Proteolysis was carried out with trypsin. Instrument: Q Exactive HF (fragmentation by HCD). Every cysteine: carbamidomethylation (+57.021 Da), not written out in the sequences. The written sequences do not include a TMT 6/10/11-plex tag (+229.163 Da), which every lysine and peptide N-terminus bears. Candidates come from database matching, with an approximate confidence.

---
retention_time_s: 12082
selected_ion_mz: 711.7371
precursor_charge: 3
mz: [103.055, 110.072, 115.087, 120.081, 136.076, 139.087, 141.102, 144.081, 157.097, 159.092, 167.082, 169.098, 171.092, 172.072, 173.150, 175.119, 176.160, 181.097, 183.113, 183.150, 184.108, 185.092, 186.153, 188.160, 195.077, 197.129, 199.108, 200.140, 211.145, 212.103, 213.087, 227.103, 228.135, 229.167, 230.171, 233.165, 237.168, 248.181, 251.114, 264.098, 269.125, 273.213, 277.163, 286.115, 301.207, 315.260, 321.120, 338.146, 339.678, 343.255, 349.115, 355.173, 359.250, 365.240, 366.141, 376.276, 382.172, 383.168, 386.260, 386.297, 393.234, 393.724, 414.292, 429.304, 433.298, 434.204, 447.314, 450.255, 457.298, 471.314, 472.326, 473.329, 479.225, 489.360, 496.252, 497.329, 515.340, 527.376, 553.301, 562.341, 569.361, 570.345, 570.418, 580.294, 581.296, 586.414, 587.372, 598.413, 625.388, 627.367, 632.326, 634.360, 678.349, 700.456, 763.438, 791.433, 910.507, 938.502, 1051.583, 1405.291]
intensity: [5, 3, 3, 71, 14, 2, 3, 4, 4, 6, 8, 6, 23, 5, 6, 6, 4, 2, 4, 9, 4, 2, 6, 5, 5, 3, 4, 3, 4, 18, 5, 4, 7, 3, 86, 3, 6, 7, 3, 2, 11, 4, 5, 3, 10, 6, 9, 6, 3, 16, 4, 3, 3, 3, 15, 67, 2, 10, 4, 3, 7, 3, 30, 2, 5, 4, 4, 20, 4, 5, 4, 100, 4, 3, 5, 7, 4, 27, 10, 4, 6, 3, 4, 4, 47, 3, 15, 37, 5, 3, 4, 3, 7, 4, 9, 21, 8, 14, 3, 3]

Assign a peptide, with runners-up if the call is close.
YGMPIFLPNGNINPK - 99%

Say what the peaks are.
{"120.081": "imm. F", "136.076": "imm. Y", "172.072": "internal NG", "183.150": "internal PI-CO", "184.108": "internal PN-CO", "200.140": "internal NI-CO", "211.145": "internal PI", "212.103": "internal PN", "228.135": "internal NI", "230.171": "cleaved tag", "237.168": "y2++", "269.125": "internal PNG", "286.115": "internal NGN", "359.250": "y1-NH3", "365.240": "a1", "376.276": "y1", "383.168": "internal PNGN", "393.234": "b1", "450.255": "b2", "473.329": "y2", "496.252": "internal PNGNI", "553.301": "a3", "569.361": "y3-H2O", "570.345": "y3-NH3", "581.296": "b3", "587.372": "y3", "678.349": "b4", "700.456": "y4", "763.438": "a5", "791.433": "b5", "910.507": "a6", "938.502": "b6", "1051.583": "b7"}

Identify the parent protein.
Uncharacterized protein (EHUX00137_LOCUS20652, A0A7S3SGX2), residues 101 to 115 (shared; other genes: 1).

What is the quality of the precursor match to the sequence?
From the calculated m/z, 711.7359, an error of +1.7 ppm follows.